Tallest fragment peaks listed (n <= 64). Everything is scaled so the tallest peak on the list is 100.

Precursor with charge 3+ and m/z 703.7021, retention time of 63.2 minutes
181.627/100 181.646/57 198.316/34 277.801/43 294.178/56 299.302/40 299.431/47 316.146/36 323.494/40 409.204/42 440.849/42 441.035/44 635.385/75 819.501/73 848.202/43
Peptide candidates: {"VIDFM[Oxidation]PAGQDSLALLIDFK": 0.60, "anything else": 0.40}
Labelled peaks:
181.627/100(unknown) 181.646/57(unknown) 198.316/34(unknown) 277.801/43(unknown) 294.178/56(y2) 299.302/40(unknown) 299.431/47(unknown) 316.146/36(unknown) 323.494/40(unknown) 409.204/42(y3) 440.849/42(unknown) 441.035/44(unknown) 635.385/75(y5) 819.501/73(y7) 848.202/43(unknown)

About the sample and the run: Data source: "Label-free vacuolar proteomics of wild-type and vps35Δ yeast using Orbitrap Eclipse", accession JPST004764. The analysed material came from Saccharomyces cerevisiae. Recorded for this sample: strain: BY4741; material: isolated vacuoles; genotype: wild type; time: stationary phase. enzyme=trypsin. Acquired on Orbitrap Eclipse with HCD.